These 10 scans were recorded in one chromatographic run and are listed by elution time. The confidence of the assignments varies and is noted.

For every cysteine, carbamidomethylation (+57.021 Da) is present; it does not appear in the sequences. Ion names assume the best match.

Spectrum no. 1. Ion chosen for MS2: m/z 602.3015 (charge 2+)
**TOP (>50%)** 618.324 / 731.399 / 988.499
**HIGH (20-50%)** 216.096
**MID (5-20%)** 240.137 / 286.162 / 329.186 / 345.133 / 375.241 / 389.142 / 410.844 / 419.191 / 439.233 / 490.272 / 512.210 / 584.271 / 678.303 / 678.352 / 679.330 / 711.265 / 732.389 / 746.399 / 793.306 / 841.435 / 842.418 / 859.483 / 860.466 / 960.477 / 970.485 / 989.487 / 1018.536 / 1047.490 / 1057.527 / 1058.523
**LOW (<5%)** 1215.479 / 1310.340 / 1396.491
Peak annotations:
216.096	b2
345.133	b3
618.324	y6
731.399	y7
970.485	y9-H2O
988.499	y9
Best match: SQEQLGADISR (prob. 90%)
Mods: none
Explained intensity: 49%
From protein: DNA replication licensing factor MCM3 (mcm3, A0A8K9XPI1)
Organism: Oncorhynchus mykiss
Order taken from the database: S1-Q2, G6-R11

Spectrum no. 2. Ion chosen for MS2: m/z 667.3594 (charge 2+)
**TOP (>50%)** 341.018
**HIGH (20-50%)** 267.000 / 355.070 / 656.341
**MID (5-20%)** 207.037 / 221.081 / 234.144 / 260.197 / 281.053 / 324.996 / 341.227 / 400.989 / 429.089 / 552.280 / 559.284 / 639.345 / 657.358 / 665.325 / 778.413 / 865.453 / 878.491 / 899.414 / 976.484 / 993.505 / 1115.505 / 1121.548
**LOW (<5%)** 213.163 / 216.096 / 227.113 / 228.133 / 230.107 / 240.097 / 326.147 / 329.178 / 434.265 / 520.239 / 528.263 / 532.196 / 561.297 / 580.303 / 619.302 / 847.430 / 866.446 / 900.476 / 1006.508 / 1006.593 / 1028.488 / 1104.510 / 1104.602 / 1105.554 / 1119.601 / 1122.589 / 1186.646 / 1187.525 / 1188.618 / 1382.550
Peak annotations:
213.163	b2
234.144	y2
434.265	y4
552.280	y10-H2O^2
665.325	y6
778.413	y7
847.430	y8-H2O
865.453	y8
900.476	b8
976.484	y9-NH3
993.505	y9
1121.548	y10
Best match: LVQQSICASLSK (prob. 99%)
Mods: only the fixed ones
Explained intensity: 21%
Order taken from the database: L1-V2, C7-A8, S9-L10, S11-K12

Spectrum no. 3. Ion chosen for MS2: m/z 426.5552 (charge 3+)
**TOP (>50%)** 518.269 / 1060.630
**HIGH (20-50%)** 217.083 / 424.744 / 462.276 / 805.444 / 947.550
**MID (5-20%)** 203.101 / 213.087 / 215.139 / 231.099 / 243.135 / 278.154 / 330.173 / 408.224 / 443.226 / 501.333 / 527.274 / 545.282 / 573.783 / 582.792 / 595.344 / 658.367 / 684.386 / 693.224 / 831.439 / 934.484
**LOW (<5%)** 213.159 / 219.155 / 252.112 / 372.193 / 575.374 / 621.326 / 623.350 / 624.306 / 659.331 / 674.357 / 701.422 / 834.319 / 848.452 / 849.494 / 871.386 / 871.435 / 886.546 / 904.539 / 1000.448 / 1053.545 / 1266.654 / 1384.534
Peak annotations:
215.139	a2
243.135	b2
408.224	y3
518.269	y8^2
527.274	y4-H2O
545.282	y4
573.783	y9-H2O^2
582.792	y9^2
658.367	y5
805.444	y6
934.484	y7
Best match: LETEFLHNFK (prob. 99%)
Mods: none
Explained intensity: 34%
Order taken from the database: N8-K10

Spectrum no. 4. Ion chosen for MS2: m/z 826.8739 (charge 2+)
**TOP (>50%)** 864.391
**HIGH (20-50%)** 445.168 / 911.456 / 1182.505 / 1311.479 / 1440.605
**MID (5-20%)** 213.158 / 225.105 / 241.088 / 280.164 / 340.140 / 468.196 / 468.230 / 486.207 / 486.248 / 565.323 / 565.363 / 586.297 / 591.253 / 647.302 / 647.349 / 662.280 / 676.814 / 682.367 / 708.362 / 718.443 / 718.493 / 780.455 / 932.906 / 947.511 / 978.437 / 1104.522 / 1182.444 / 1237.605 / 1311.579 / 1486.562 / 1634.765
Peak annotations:
213.158	b2
662.280	y5-H2O
1104.522	b10
1182.505	y10
1440.605	y12
Best match: LVEEGFNPSMMQDR (prob. 60%)

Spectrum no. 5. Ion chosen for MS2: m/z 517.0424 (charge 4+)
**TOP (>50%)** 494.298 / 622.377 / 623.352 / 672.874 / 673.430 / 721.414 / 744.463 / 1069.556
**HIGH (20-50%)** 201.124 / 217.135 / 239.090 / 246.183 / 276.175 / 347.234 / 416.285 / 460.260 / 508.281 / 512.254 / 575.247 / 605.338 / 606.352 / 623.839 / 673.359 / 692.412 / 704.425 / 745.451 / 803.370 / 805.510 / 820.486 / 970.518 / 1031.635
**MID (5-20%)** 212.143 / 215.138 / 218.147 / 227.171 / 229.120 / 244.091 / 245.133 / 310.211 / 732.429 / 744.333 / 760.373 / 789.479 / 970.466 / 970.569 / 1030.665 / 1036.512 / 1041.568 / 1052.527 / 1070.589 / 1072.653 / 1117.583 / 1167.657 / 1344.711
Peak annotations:
246.183	y2
276.175	b2
310.211	internal-PLV
347.234	y3
460.260	internal-KPFS
494.298	y4
575.247	internal-PFSNE
605.338	y5-NH3
672.874	b12^2
721.414	y6
820.486	y7
1344.711	b12
Best match: FKPFSNEGKPLVVQFTVK (prob. 90%)
Mods: none
Explained intensity: 33%
Order taken from the database: F1-K2, P3-L11, V13-Q14, V17-K18

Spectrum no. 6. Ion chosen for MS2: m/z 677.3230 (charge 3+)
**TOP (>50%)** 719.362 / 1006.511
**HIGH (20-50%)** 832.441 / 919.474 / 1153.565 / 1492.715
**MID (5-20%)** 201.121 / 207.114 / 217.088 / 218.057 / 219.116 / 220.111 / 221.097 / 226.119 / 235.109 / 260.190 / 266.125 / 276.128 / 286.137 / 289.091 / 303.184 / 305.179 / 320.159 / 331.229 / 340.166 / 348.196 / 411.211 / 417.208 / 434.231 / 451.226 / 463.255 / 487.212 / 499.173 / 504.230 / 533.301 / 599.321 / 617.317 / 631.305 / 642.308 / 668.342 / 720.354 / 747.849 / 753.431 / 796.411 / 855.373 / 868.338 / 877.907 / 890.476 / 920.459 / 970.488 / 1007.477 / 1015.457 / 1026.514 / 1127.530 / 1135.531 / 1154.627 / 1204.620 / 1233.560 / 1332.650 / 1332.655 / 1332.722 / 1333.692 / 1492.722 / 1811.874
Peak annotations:
219.116	b2
331.229	y3
753.431	y6
877.907	y15^2
890.476	y7
1204.620	y10
1332.655	y12
1492.715	y13
1811.874	y16
Best match: AFGYVCGAEGQHQFFAIK (prob. 90%)
Mods: only the fixed ones
Explained intensity: 15%
Order taken from the database: A1-F2, Y4-V5, G7-A8, E9-Q11, Q13-F15, A16-K18

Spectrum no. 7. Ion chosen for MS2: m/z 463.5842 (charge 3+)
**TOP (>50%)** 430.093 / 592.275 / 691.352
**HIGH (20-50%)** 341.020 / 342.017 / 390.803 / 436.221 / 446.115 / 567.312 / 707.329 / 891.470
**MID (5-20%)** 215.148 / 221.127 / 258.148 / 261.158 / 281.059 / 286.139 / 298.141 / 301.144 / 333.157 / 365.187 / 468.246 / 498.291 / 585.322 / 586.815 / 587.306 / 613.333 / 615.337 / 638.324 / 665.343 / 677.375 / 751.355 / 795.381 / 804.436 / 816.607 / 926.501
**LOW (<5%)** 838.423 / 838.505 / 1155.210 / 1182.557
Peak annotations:
258.148	y2-H2O
286.139	internal-VEG
498.291	b5
567.312	b6-H2O
585.322	b6
587.306	y11-NH3^2
592.275	y5
691.352	y6
804.436	y7
891.470	y8
Best match: VVEGLSIVANMEK (prob. 90%)
Mods: none
Explained intensity: 43%
Order taken from the database: V1-L5, A9-K13

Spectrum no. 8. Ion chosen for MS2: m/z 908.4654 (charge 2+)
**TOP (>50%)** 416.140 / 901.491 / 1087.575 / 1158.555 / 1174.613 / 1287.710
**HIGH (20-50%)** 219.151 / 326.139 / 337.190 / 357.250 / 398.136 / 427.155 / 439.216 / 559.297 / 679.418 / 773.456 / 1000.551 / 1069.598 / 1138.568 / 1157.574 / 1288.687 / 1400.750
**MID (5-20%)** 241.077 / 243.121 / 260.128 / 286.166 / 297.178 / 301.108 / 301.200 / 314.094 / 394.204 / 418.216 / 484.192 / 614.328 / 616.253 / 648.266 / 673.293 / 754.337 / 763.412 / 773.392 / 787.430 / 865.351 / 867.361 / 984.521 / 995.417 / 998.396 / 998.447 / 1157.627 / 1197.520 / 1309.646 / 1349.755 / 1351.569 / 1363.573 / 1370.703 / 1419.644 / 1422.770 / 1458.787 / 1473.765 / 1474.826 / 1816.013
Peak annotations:
398.136	b5-H2O
416.140	b5
559.297	y5
901.491	y8
1000.551	y9
1087.575	y10
1157.574	y11-NH3
1174.613	y11
1287.710	y12
Best match: DDGGAILSSVQTIAQNAR (prob. 90%)
Mods: none
Explained intensity: 34%
From protein: NADH-ubiquinone oxidoreductase 75 kDa subunit, mitochondrial (LOC110538823, A0A8C7V7G1)
Organism: Oncorhynchus mykiss
Order taken from the database: D1-A5, Q11-I13, A14-R18

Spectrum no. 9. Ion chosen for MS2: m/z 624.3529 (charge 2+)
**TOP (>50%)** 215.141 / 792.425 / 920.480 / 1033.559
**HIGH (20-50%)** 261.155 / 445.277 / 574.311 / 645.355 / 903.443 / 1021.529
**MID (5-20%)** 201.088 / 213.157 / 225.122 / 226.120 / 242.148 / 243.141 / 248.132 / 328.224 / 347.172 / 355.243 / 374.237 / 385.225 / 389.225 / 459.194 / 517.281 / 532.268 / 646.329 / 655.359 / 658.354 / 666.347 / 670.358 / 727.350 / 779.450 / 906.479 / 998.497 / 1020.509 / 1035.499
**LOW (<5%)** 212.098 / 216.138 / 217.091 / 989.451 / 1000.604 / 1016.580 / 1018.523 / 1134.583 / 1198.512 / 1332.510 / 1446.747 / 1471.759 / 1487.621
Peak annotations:
201.088	internal-AE
215.141	b2
242.148	internal-IQ
261.155	y2
328.224	b3
347.172	internal-QFA
374.237	y3
445.277	y4
517.281	y9^2
574.311	y5
645.355	y6
792.425	y7
903.443	y8-NH3
920.480	y8
1033.559	y9
Best match: TLIQFAEALNK (prob. 99%)
Mods: none
Explained intensity: 67%
Order taken from the database: T1-L2, N10-K11

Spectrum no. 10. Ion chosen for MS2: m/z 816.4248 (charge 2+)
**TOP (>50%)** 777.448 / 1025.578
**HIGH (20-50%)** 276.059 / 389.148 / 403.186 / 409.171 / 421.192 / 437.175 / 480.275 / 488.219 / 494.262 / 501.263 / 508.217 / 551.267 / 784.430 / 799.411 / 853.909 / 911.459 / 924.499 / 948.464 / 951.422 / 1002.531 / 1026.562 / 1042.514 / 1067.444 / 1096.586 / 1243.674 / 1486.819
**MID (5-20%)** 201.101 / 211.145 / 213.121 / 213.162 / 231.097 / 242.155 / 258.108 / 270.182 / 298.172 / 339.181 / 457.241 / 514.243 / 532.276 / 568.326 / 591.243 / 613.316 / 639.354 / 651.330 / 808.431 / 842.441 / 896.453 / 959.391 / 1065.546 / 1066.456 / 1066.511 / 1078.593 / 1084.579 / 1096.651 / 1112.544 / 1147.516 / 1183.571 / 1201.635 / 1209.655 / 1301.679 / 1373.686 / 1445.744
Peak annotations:
480.275	y4
532.276	internal-PISSF
777.448	y7
1025.578	y9
1065.546	b10
1078.593	y10-H2O
1096.586	y10
1243.674	y11
1445.744	y13
Best match: VSSDFATFPISSFVK (prob. 99%)
Mods: none
Explained intensity: 23%
Order taken from the database: V1-S2, S3-D4, T7-F8, P9-I10, S12-K15

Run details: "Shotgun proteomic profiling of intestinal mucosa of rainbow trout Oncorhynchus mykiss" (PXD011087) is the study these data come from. This sample is of Oncorhynchus mykiss origin. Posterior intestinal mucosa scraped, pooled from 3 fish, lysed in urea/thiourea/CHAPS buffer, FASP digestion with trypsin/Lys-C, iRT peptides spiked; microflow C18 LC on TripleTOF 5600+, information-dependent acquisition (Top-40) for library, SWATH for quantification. Experimental condition: material: posterior intestinal mucosa; treatment: mock exposure (sterile tryptic soya broth); time: 3 days post exposure; extract: FASP tryptic digest. The digestion used trypsin. Spectra were acquired on TripleTOF 5600.